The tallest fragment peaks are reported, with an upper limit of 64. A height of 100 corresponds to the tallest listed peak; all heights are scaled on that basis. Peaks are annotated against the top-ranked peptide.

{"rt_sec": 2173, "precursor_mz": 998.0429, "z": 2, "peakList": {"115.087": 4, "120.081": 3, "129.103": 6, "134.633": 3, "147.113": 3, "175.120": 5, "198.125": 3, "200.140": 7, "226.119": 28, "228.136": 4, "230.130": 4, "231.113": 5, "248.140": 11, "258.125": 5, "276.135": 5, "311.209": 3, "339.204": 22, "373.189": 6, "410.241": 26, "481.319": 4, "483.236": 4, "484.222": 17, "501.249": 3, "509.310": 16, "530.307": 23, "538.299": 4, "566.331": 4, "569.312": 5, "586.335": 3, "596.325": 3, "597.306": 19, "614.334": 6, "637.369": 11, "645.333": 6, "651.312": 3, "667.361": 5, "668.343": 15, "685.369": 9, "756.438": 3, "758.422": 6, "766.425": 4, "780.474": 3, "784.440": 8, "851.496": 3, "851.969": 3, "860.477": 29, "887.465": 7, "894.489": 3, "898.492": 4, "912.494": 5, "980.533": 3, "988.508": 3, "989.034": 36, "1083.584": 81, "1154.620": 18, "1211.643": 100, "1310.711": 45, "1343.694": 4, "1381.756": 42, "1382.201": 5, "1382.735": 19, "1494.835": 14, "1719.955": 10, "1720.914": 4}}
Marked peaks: y12 1211.643, y10 1083.584, y13 1310.711, y14 1381.756, parent-18^2+ 989.034, y17^2+ 860.477, PQ internal 226.119, PQLA internal 410.241, y5 530.307, PQL internal 339.204, b5-17 597.306, y11 1154.620, b4-17 484.222, PQLAV internal 509.310, b6-17 668.343, y15 1494.835, a2 248.140, y17 1719.955, b6 685.369, b7 784.440, y8 887.465, y6 645.333, b3 373.189, b5 614.334, y7 758.422, b6-18 667.361, b9 912.494, b2 276.135, y1 175.120, b2-18 258.125, b7-18 766.425, PQLAVG internal 566.331, AVG internal 228.136, b4-18 483.236, b5-18 596.325, immonium F 120.081, b4 501.249, PQ-28 internal 198.125, y17-17^2+ 851.969, a5 586.335, b9-18 894.489
Putative peptide: QFPQLAVGAPVEIDGGQLR - 99%
Modifications: none | Formula: C89H143N25O27 | Mass error: +6.4 ppm | Residues whose order the peaks leave open: Q1-F2, P10-V11, G15-L18

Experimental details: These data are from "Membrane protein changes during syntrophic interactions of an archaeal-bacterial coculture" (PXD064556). Organisms in this study: Nitratidesulfovibrio vulgaris str. Hildenborough and Methanococcus maripaludis S2. The proteins had been digested by trypsin. Spectra were recorded on Orbitrap Exploris 480 using HCD fragmentation.